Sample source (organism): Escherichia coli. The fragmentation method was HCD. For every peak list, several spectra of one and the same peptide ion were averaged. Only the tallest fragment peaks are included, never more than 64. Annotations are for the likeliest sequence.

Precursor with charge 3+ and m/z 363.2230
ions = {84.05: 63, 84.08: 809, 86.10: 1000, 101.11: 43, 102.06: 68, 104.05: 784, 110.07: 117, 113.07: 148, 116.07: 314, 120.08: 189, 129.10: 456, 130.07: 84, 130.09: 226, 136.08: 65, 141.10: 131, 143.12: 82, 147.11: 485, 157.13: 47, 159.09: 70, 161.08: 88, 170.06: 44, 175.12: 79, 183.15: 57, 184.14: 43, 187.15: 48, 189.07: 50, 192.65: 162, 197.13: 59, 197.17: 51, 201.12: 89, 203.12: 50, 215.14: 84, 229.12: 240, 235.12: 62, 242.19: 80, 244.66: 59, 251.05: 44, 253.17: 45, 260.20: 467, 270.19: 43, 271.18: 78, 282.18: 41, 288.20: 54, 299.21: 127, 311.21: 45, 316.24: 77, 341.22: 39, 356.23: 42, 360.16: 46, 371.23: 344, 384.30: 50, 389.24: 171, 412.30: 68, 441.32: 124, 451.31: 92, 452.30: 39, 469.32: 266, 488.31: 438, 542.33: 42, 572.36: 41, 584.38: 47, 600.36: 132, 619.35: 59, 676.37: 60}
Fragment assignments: 84.05 = imm E-H2O; 84.08 = imm K-NH3; 86.10 = imm L/I; 101.11 = a_1; 102.06 = imm E; 104.05 = imm M; 129.10 = y_1-H2O; 130.09 = y_1-NH3; 141.10 = b_3-H2O^2+; 147.11 = y_1; 161.08 = internal GM-CO; 189.07 = internal GM; 201.12 = internal VE-CO; 229.12 = internal VE; 242.19 = b_2; 244.66 = y_4^2+; 260.20 = y_2; 282.18 = b_3-NH3; 299.21 = b_3; 341.22 = internal LGIG; 360.16 = internal MVE; 371.23 = y_3-H2O; 384.30 = a_4; 389.24 = y_3; 412.30 = b_4; 441.32 = a_5; 451.31 = b_5-H2O; 469.32 = b_5; 488.31 = y_4; 572.36 = a_6; 600.36 = b_6; 619.35 = y_5; 676.37 = y_6
Leading candidate: KLGIGMVEIK, probability 99%
Modifications: none
Molecular formula: C49H90N12O13S
Calculated monoisotopic mass: 1086.6471 Da
Share of listed intensity explained: 75%